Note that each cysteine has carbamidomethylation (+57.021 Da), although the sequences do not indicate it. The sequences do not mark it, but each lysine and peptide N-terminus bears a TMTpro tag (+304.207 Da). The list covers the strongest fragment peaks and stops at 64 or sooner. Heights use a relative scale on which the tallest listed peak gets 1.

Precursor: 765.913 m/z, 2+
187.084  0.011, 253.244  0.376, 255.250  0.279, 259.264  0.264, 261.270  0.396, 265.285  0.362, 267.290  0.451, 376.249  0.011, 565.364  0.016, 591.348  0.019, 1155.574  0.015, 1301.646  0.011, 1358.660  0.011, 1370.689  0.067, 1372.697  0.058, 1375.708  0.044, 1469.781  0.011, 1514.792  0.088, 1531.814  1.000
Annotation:
  565.364 y2
  1155.574 y7
  376.249 b1
  591.348 b3
Best match: ANTNTCNK 0.60

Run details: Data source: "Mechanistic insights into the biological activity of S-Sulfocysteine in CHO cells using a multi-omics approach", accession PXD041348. Sample origin: Cricetulus griseus. Sample conditions: run type: fraction series; strain: CHO-K1 GS; material: cells; extract: tryptic peptides, high pH reversed-phase fraction; fraction: fraction 3. Peptides were produced with trypsin as the protease. Measured on timsTOF Pro.